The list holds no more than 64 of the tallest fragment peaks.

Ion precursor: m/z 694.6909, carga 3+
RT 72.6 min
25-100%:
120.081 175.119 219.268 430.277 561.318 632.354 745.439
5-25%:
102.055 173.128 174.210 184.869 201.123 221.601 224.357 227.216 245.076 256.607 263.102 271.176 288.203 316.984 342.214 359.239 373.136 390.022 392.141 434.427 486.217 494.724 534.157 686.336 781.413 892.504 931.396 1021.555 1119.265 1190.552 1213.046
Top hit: SLIQEDIFDEFLAMAAIR
Confidence: confident
Mass error: +0.3 ppm
Explained intensity: 74%
Backbone bonds with an ion: 11 of 17
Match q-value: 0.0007
Identified fragments: 120.08 is immonium F, 632.35 is y6, 561.32 is y5, 430.28 is y4, 745.44 is y7, 175.12 is y1, 201.12 is b2, 263.10 is internal FD, 373.14 is internal QED, 271.18 is y2-NH3, 173.13 is a2, 781.41 is b7-H2O, 892.50 is y8, 359.24 is y3, 245.08 is internal ED, 342.21 is y3-NH3, 686.34 is b6, 486.22 is internal IQED, 1021.56 is y9, 288.20 is y2, 1190.55 is b10, 102.06 is immonium E

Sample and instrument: The protease used was trypsin. Instrument and fragmentation method: Q Exactive, HCD.